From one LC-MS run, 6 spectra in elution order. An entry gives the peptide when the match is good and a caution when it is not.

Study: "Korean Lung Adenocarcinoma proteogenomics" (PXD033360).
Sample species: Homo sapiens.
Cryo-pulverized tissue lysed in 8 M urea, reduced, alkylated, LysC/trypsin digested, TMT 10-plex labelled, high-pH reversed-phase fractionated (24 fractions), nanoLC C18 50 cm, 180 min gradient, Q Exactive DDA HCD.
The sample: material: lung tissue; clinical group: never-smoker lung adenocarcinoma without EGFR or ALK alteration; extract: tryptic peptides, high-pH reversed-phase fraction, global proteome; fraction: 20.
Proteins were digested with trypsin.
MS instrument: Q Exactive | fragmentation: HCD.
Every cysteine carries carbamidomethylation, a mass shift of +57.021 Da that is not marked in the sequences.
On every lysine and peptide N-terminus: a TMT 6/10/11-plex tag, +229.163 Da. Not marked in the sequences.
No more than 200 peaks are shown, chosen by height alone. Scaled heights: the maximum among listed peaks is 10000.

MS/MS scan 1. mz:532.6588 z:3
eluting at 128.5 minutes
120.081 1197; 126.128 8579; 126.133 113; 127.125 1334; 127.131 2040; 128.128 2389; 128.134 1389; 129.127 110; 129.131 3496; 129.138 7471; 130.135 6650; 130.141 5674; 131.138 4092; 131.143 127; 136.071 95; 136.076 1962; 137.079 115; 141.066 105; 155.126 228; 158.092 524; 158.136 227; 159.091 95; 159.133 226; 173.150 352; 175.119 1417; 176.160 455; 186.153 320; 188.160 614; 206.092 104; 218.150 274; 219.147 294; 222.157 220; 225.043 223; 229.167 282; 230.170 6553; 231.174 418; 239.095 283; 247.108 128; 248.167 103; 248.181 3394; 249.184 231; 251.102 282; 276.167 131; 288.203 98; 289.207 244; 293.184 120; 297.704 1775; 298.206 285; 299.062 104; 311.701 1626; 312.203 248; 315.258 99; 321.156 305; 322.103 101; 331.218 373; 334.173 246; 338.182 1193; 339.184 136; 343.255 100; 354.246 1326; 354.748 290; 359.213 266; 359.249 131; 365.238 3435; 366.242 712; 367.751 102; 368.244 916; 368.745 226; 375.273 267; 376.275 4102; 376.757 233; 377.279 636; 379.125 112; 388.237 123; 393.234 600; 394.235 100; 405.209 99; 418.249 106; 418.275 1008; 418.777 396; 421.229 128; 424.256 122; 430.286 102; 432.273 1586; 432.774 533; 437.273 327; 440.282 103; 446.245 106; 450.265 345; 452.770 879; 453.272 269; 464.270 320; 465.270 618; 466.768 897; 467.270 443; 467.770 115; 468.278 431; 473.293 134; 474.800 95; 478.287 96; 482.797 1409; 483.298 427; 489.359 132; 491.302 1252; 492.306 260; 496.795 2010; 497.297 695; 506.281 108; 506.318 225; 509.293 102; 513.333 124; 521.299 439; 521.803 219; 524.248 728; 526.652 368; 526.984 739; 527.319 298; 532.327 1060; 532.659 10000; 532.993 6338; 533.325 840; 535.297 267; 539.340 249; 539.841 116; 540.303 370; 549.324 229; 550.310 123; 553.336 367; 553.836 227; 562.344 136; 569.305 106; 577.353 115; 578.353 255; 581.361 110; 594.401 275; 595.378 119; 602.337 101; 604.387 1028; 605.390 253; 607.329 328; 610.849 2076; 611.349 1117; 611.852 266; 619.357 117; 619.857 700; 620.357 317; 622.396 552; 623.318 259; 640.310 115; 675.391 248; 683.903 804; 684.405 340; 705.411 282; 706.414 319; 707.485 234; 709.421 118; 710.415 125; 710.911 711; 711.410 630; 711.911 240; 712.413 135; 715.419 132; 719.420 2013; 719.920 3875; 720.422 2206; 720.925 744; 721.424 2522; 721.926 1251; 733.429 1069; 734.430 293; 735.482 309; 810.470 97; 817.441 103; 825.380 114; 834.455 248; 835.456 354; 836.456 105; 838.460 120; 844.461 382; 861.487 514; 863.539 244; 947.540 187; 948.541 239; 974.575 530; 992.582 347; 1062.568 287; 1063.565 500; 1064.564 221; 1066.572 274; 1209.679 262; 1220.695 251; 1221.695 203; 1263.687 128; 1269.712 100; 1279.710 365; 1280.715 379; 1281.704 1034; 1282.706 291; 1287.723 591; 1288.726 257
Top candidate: EFKEVEK (confidence 65%)
Assignments: 120.08 imm. F, 126.13 reporter, 126.13 reporter, 127.13 reporter, 127.13 reporter, 128.13 reporter, 128.13 reporter, 129.13 reporter, 129.13 reporter, 129.14 reporter, 130.14 reporter, 130.14 reporter, 131.14 reporter, 131.14 reporter, 230.17 whole tag, 231.17 whole tag+i, 331.22 a1, 359.21 b1, 359.25 y1-NH3, 376.28 y1, 377.28 y1+i, 432.27 b3^2, 432.77 b3^2+i, 478.29 a2, 496.80 b4^2, 497.30 b4^2+i, 506.28 b2, 526.65 parent-H2O^3, 526.98 parent-NH3^3, 527.32 parent-NH3^3+i, 532.66 parent^3, 532.99 parent^3+i, 533.33 parent^3+2i, 602.34 b6-NH3^2, 604.39 y3, 605.39 y3+i, 610.85 b6^2, 611.35 b6^2+i, 611.85 b6^2+2i, 715.42 y4-H2O, 733.43 y4, 734.43 y4+i, 863.54 b3, 974.58 b4-H2O, 992.58 b4, 1220.70 b6, 1221.70 b6+i

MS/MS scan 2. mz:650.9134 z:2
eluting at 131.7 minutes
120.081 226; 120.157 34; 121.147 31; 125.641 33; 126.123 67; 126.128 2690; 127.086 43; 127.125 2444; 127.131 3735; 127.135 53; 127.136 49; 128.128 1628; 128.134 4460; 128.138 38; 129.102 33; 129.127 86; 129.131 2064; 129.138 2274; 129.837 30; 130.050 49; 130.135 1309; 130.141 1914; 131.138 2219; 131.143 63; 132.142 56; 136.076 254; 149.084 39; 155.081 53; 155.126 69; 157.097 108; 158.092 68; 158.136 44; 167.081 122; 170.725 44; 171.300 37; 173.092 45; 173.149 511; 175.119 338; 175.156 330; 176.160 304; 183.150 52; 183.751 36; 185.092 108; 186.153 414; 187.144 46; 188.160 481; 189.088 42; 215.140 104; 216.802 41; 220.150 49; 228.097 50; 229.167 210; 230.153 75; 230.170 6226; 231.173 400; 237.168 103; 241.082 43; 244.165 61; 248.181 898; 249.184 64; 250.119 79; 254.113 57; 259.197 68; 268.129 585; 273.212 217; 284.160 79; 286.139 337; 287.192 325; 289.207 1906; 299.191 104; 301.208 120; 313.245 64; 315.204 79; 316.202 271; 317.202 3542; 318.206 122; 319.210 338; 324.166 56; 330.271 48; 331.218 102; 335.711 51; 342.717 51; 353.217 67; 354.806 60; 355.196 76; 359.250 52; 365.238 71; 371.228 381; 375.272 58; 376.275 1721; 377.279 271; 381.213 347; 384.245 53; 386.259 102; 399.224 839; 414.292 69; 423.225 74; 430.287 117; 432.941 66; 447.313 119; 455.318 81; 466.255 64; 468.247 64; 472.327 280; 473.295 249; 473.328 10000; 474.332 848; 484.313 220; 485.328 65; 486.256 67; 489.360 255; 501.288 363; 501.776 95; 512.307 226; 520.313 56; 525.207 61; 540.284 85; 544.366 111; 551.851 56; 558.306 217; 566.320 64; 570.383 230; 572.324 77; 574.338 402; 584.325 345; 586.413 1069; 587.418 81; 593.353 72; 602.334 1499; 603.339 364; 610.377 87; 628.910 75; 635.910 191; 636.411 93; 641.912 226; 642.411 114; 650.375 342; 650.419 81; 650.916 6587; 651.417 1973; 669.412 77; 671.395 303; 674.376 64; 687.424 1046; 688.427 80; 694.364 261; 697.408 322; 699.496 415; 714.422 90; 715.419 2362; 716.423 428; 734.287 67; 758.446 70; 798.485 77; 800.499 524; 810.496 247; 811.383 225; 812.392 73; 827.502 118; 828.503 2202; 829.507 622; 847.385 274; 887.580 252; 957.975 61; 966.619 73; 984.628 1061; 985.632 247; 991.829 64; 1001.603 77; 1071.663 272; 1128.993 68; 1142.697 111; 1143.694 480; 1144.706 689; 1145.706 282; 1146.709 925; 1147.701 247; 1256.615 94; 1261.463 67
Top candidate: SPSTLLPK (confidence 99%)
Intensity explained: 81%
Order taken from the database: none
Assignments: 126.12 reporter, 126.13 reporter, 127.13 reporter, 127.13 reporter, 127.14 reporter, 127.14 reporter, 128.13 reporter, 128.13 reporter, 128.14 reporter, 129.13 reporter, 129.13 reporter, 129.14 reporter, 130.14 reporter, 130.14 reporter, 131.14 reporter, 131.14 reporter, 132.14 reporter+i, 157.10 int PS-CO, 167.08 int PS-H2O, 185.09 int PS, 187.14 int TL-CO, 189.09 int ST, 215.14 int TL, 230.17 whole tag, 231.17 whole tag+i, 268.13 int PST-H2O, 286.14 int PST, 289.21 a1, 317.20 b1, 318.21 b1+i, 359.25 y1-NH3, 376.28 y1, 377.28 y1+i, 386.26 a2, 399.22 int PSTL, 455.32 y2-H2O, 473.30 a3, 473.33 y2, 474.33 y2+i, 501.29 b3, 512.31 int PSTLL, 574.34 a4, 584.33 b4-H2O, 586.41 y3, 587.42 y3+i, 602.33 b4, 603.34 b4+i, 641.91 parent-H2O^2, 642.41 parent-H2O^2+i, 650.92 parent^2, 651.42 parent^2+i, 687.42 a5, 688.43 a5+i, 697.41 b5-H2O, 699.50 y4, 715.42 b5, 716.42 b5+i, 810.50 b6-H2O, 828.50 b6, 829.51 b6+i, 887.58 y6, 966.62 y7-H2O, 984.63 y7, 985.63 y7+i

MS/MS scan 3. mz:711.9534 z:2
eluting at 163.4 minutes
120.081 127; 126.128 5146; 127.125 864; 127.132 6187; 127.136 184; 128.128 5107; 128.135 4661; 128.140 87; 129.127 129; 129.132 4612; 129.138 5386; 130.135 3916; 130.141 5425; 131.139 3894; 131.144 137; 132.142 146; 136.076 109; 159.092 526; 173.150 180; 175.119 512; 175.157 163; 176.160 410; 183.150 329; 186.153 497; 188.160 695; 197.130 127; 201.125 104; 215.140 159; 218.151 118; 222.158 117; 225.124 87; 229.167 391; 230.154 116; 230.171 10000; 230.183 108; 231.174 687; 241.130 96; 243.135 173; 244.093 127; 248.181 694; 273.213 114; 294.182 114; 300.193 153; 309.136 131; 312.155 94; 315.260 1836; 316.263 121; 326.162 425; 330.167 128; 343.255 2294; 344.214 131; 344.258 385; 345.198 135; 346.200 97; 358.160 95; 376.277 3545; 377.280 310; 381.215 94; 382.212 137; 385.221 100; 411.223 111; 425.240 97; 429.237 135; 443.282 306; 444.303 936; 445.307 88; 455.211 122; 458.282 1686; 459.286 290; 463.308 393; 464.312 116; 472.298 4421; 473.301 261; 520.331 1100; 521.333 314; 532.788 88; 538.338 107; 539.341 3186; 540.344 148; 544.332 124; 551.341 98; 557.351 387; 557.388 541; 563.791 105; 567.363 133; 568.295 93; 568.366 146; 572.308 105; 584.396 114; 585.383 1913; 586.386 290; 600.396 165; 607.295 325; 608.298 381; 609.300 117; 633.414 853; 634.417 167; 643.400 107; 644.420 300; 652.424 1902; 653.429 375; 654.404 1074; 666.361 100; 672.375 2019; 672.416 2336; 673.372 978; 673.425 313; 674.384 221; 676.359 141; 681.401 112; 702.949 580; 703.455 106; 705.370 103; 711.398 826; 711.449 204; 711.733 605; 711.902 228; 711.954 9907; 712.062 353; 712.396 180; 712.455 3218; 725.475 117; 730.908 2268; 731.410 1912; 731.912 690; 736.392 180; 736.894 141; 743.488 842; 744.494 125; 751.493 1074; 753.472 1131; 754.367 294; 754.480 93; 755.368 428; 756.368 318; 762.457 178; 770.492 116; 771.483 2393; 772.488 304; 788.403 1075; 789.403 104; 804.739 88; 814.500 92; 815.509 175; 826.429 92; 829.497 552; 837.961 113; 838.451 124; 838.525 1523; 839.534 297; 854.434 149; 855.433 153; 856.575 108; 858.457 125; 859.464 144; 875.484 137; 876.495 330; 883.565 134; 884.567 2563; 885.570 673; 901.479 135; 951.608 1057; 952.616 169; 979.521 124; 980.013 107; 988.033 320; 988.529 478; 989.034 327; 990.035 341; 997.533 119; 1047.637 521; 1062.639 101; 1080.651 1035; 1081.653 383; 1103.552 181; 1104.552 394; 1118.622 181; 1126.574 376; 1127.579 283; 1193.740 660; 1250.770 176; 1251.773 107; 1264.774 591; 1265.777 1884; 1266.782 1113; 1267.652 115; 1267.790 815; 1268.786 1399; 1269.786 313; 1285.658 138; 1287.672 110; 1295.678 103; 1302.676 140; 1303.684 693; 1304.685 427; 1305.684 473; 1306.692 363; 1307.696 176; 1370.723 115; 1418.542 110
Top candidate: LELSVLYK (confidence 99%)
Intensity explained: 72%
Order taken from the database: none
Assignments: 126.13 reporter, 127.13 reporter, 127.13 reporter, 127.14 reporter, 128.13 reporter, 128.14 reporter, 128.14 reporter, 129.13 reporter, 129.13 reporter, 129.14 reporter, 130.14 reporter, 130.14 reporter, 131.14 reporter, 131.14 reporter, 132.14 reporter+i, 136.08 imm. Y, 201.13 int LS, 215.14 int EL-CO, 225.12 int EL-H2O, 230.17 whole tag, 231.17 whole tag+i, 243.14 int EL, 300.19 int LSV, 312.16 int ELS-H2O, 315.26 a1, 316.26 a1+i, 330.17 int ELS, 343.26 b1, 344.26 b1+i, 376.28 y1, 377.28 y1+i, 429.24 int ELSV, 444.30 a2, 445.31 a2+i, 472.30 b2, 473.30 b2+i, 521.33 y2-H2O, 539.34 y2, 540.34 y2+i, 557.39 a3, 585.38 b3, 586.39 b3+i, 634.42 y3-H2O, 644.42 a4, 652.42 y3, 653.43 y3+i, 654.40 b4-H2O, 672.42 b4, 673.43 b4+i, 702.95 parent-H2O^2, 703.46 parent-H2O^2+i, 711.95 parent^2, 712.46 parent^2+i, 743.49 a5, 744.49 a5+i, 751.49 y4, 753.47 b5-H2O, 754.48 b5-H2O+i, 771.48 b5, 772.49 b5+i, 838.53 y5, 839.53 y5+i, 856.58 a6, 884.57 b6, 885.57 b6+i, 951.61 y6, 952.62 y6+i, 1047.64 b7, 1062.64 y7-H2O, 1080.65 y7, 1081.65 y7+i
Apparently also in the isolation window: LDVDWRELNELGSK, 3+, precursor 711.40. Ions: 458.28 b2, 463.31 y2, 520.33 y3, 557.35 b3, 633.41 y4, 672.38 b4, 762.46 y5, 858.46 b5, 876.50 y6, 1118.62 y8, 1370.72 b9

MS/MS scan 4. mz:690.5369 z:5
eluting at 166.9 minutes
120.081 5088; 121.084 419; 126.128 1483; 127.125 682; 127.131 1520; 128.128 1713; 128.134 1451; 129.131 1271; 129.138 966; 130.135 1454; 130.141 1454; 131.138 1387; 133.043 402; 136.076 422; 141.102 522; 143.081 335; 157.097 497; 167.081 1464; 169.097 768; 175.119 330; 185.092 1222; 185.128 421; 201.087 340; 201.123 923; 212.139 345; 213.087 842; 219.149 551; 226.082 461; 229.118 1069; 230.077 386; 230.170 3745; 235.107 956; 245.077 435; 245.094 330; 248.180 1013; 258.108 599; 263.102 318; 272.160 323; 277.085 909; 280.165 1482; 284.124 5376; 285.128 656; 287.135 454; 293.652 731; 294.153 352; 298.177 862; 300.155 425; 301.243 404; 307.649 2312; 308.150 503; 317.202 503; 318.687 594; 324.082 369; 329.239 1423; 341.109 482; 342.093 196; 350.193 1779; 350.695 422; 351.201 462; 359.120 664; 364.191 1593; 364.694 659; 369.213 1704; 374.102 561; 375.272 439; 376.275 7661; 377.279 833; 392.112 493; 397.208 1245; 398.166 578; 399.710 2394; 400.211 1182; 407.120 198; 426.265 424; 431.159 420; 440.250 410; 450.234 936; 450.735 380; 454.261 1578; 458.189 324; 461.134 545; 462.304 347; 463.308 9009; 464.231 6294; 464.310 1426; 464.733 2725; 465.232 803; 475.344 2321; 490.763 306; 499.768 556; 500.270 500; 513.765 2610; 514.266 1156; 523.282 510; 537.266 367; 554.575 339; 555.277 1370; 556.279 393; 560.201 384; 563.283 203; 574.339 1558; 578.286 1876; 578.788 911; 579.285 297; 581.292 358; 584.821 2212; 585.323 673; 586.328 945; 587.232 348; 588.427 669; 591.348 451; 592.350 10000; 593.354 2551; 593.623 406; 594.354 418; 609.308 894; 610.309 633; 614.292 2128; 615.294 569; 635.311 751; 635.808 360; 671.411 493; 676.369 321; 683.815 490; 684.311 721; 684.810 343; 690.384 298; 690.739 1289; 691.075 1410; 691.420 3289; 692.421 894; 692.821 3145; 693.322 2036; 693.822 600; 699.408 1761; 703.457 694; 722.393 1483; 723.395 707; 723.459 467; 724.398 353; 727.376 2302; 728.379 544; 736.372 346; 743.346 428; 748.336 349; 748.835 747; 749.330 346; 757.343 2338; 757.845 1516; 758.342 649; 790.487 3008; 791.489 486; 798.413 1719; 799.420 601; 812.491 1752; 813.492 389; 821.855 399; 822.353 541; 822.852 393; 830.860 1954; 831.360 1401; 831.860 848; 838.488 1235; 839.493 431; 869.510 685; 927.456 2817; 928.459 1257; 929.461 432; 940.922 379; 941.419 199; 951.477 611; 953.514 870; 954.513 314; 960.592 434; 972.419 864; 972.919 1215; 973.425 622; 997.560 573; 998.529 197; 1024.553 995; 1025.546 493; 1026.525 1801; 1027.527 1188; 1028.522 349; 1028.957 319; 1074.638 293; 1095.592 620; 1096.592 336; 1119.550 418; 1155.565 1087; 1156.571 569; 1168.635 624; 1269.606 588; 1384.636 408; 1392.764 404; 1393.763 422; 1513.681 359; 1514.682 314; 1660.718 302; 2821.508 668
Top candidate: SHCIAEVENDEM(+15.99)PADLPSLAADFVESK (confidence 99%)
Intensity explained: 75%
Order taken from the database: P13-D15, P17-L19, F23-V24
Assignments: 120.08 imm. F, 121.08 imm. F+i, 126.13 reporter, 127.13 reporter, 127.13 reporter, 128.13 reporter, 128.13 reporter, 129.13 reporter, 129.14 reporter, 130.14 reporter, 130.14 reporter, 131.14 reporter, 133.04 imm. C(cam), 141.10 int PA-CO, 143.08 int AA, 157.10 int PS-CO, 167.08 int PS-H2O, 169.10 int PA, 185.09 int PS, 185.13 int IA, 201.09 int AE, 201.12 int SL, 229.12 int EV, 230.08 int ND, 230.17 whole tag, 235.11 int DF-CO, 245.08 int DE, 245.09 int M(+15.99)P, 258.11 int AAD, 263.10 int DF, 272.16 int SLA, 277.09 int EM(+15.99), 280.17 int LPS-H2O, 284.12 int PAD, 285.13 int PAD+i, 298.18 int LPS, 300.16 int AEV, 307.65 b3^2, 308.15 b3^2+i, 317.20 b1, 341.11 int END-H2O, 359.12 int END, 364.19 b4^2, 364.69 b4^2+i, 369.21 int PSLA, 374.10 int DEM(+15.99)-H2O, 376.28 y1, 377.28 y1+i, 392.11 int DEM(+15.99), 397.21 int PADL, 399.71 b5^2, 400.21 b5^2+i, 426.27 a2, 431.16 int M(+15.99)PAD, 440.25 int PSLAA, 454.26 b2, 458.19 int VEND, 463.31 y2, 464.23 b6^2, 464.31 y2+i, 464.73 b6^2+i, 465.23 b6^2+2i, 513.77 b7^2, 514.27 b7^2+i, 555.28 int PSLAAD, 556.28 int PSLAAD+i, 574.34 y3-H2O, 578.29 b8^2, 578.79 b8^2+i, 579.29 b8^2+2i, 581.29 int PADLPS, 592.35 y3, 593.35 y3+i, 594.35 y3+2i, 614.29 b3, 615.29 b3+i, 635.31 b9^2, 635.81 b9^2+i, 683.82 b10-H2O^2, 684.31 b10-NH3^2, 684.81 b10-NH3^2+i, 692.82 b10^2, 693.32 b10^2+i, 693.82 b10^2+2i, 727.38 b4, 728.38 b4+i, 748.34 b11-H2O^2, 748.84 b11-NH3^2, 749.33 b11-NH3^2+i, 757.34 b11^2, 757.85 b11^2+i, 758.34 b11^2+2i, 798.41 b5, 799.42 b5+i, 821.86 b12-H2O^2, 822.35 b12-NH3^2, 822.85 b12-NH3^2+i, 830.86 b12^2, 831.36 b12^2+i, 831.86 b12^2+2i, 838.49 y5, 839.49 y5+i, 927.46 b6, 928.46 b6+i, 929.46 b6+2i, 953.51 y6, 954.51 y6+i, 972.42 b15^2, 972.92 b15^2+i, 973.43 b15^2+2i, 998.53 a7, 1024.55 y7, 1026.53 b7, 1027.53 b7+i, 1028.52 b7+2i, 1028.96 b16^2, 1095.59 y8, 1096.59 y8+i, 1155.57 b8, 1156.57 b8+i, 1269.61 b9, 1384.64 b10, 1392.76 y11, 1393.76 y11+i, 1513.68 b11, 1514.68 b11+i, 1660.72 b12

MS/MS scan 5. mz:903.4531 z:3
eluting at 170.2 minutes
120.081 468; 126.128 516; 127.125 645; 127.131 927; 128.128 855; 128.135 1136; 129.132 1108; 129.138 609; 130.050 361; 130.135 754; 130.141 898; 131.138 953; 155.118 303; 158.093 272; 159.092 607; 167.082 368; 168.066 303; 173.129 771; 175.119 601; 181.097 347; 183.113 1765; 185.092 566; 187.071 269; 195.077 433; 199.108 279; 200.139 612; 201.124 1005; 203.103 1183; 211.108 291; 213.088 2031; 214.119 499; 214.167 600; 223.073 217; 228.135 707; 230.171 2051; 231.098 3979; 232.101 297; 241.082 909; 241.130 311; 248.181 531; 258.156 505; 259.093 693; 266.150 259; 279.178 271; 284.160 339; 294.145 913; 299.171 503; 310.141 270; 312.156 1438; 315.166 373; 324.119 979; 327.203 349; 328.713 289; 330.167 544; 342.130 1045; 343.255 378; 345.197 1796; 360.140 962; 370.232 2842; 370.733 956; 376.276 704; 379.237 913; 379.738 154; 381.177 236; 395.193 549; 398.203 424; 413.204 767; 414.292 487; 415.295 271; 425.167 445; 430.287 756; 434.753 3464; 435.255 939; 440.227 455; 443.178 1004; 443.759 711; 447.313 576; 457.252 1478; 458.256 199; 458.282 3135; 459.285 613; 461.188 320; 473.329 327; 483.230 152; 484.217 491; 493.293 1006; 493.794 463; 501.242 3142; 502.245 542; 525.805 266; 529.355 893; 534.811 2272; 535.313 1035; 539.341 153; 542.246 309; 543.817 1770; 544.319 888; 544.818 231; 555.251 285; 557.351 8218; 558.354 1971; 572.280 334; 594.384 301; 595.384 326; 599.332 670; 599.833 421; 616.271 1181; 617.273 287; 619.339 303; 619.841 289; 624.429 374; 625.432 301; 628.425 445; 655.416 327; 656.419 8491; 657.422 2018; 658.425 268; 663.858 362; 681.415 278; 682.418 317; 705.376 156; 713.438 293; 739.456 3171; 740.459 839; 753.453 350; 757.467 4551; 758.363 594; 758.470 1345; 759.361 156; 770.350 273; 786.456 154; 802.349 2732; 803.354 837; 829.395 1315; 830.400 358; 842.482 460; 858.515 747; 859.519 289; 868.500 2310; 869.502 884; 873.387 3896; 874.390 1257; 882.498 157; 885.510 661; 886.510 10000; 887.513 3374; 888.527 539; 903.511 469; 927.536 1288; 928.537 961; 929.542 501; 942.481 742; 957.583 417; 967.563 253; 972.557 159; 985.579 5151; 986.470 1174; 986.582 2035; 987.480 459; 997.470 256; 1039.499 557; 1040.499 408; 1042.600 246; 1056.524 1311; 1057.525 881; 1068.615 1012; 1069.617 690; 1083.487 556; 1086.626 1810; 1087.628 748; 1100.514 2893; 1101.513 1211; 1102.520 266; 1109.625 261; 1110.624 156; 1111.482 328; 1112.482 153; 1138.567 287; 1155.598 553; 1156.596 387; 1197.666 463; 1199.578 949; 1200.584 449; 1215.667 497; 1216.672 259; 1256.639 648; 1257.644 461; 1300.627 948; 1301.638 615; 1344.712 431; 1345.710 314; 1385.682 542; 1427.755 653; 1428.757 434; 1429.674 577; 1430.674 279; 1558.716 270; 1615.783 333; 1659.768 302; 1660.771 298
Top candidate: DLVVTEVTEETVNLAWDNEM(+15.99)R (confidence 90%)
Intensity explained: 69%
Order taken from the database: T11-M20
Assignments: 126.13 reporter, 127.13 reporter, 127.13 reporter, 128.13 reporter, 128.14 reporter, 129.13 reporter, 129.14 reporter, 130.14 reporter, 130.14 reporter, 131.14 reporter, 158.09 y1-NH3, 159.09 imm. W, 173.13 int VT-CO, 175.12 y1, 183.11 int VT-H2O, 200.14 int NL-CO, 201.12 int VT, 203.10 int TE-CO, 213.09 int TE-H2O, 214.12 int VN, 228.14 int NL, 230.17 whole tag, 231.10 int TE, 232.10 int TE+i, 241.08 int EE-H2O, 258.16 y2-CH4SO, 259.09 int EE, 299.17 int NLA, 312.16 int VTE-H2O, 315.17 int TVN, 327.20 int VNL, 330.17 int VTE, 342.13 int TEE-H2O, 345.20 b1, 360.14 int TEE, 425.17 y6-NH3^2, 430.29 a2, 458.28 b2, 459.29 b2+i, 461.19 int TEET, 501.24 y4-CH4SO, 502.25 y4-CH4SO+i, 529.36 a3, 539.34 b3-H2O, 557.35 b3, 558.35 b3+i, 616.27 y5-CH4SO, 617.27 y5-CH4SO+i, 628.43 a4, 656.42 b4, 657.42 b4+i, 658.43 b4+2i, 739.46 b5-H2O, 740.46 b5-H2O+i, 757.47 b5, 758.47 b5+i, 802.35 y6-CH4SO, 803.35 y6-CH4SO+i, 858.52 a6, 859.52 a6+i, 868.50 b6-H2O, 869.50 b6-H2O+i, 873.39 y7-CH4SO, 874.39 y7-CH4SO+i, 886.51 b6, 887.51 b6+i, 957.58 a7, 967.56 b7-H2O, 985.58 b7, 986.47 y8-CH4SO, 986.58 b7+i, 987.48 y8-CH4SO+i, 1068.62 b8-H2O, 1069.62 b8-H2O+i, 1086.63 b8, 1087.63 b8+i, 1100.51 y9-CH4SO, 1101.51 y9-CH4SO+i, 1102.52 y9-CH4SO+2i, 1197.67 b9-H2O, 1199.58 y10-CH4SO, 1200.58 y10-CH4SO+i, 1215.67 b9, 1216.67 b9+i, 1300.63 y11-CH4SO, 1301.64 y11-CH4SO+i, 1344.71 b10, 1345.71 b10+i, 1427.76 b11-H2O, 1428.76 b11-H2O+i, 1429.67 y12-CH4SO, 1430.67 y12-CH4SO+i, 1558.72 y13-CH4SO, 1659.77 y14-CH4SO, 1660.77 y14-CH4SO+i

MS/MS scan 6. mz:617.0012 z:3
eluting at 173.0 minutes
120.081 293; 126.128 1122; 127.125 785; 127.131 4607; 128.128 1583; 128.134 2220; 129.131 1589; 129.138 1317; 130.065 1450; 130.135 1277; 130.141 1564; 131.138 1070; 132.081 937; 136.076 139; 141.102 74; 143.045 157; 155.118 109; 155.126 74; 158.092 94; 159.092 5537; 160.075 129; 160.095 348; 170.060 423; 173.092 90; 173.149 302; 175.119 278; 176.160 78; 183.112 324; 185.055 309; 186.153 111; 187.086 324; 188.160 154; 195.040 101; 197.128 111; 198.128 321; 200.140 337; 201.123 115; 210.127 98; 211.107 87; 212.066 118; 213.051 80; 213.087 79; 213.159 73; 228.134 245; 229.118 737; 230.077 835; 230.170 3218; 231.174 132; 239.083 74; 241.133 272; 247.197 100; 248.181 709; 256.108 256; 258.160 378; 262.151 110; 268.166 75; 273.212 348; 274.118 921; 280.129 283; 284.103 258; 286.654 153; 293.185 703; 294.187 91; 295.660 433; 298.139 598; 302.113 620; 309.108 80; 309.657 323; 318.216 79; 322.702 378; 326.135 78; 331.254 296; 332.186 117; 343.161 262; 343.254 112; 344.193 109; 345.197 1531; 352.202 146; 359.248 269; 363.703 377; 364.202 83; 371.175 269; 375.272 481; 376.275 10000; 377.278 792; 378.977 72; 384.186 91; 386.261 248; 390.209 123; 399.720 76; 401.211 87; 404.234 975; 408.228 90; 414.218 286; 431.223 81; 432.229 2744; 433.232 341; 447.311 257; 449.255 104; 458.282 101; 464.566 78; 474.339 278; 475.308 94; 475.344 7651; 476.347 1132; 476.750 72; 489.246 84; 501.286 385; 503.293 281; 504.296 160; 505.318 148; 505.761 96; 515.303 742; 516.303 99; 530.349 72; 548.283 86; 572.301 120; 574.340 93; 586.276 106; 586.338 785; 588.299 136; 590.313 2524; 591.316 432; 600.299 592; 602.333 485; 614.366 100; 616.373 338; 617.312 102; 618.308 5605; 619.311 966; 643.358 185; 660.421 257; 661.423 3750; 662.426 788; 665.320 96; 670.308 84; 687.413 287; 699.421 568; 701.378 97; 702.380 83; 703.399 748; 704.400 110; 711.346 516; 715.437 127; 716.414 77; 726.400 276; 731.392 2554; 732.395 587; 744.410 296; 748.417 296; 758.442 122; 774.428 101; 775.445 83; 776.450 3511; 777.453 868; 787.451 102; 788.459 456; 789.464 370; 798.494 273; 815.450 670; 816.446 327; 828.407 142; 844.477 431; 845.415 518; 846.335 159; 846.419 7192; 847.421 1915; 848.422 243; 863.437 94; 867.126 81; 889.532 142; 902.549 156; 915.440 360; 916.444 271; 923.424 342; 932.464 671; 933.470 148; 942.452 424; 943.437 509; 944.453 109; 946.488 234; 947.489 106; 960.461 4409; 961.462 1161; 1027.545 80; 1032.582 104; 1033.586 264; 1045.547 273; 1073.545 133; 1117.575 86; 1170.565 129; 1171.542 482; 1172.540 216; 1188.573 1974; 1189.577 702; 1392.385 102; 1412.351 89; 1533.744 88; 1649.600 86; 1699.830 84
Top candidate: DSWLDNIDWVK (confidence 99%)
Intensity explained: 72%
Order taken from the database: W3-L4
Assignments: 126.13 reporter, 127.13 reporter, 127.13 reporter, 128.13 reporter, 128.13 reporter, 129.13 reporter, 129.14 reporter, 130.14 reporter, 130.14 reporter, 131.14 reporter, 159.09 imm. W, 160.10 imm. W+i, 200.14 int NI-CO, 201.12 int LD-CO, 228.13 int NI, 229.12 int LD, 230.08 int DN, 230.17 whole tag, 231.17 whole tag+i, 256.11 int SW-H2O, 274.12 int SW, 302.11 int DW, 322.70 y3-NH3^2, 343.16 int LDN, 345.20 b1, 359.25 y1-NH3, 376.28 y1, 377.28 y1+i, 404.23 a2, 414.22 b2-H2O, 432.23 b2, 433.23 b2+i, 475.34 y2, 476.35 y2+i, 590.31 a3, 591.32 a3+i, 600.30 b3-H2O, 661.42 y3, 662.43 y3+i, 703.40 a4, 704.40 a4+i, 731.39 b4, 732.40 b4+i, 758.44 y4-H2O, 776.45 y4, 777.45 y4+i, 828.41 b5-H2O, 846.42 b5, 847.42 b5+i, 848.42 b5+2i, 889.53 y5, 932.46 a6, 933.47 a6+i, 942.45 b6-H2O, 943.44 b6-NH3, 960.46 b6, 961.46 b6+i, 1045.55 a7, 1073.55 b7, 1170.57 b8-H2O, 1171.54 b8-NH3, 1172.54 b8-NH3+i, 1188.57 b8, 1189.58 b8+i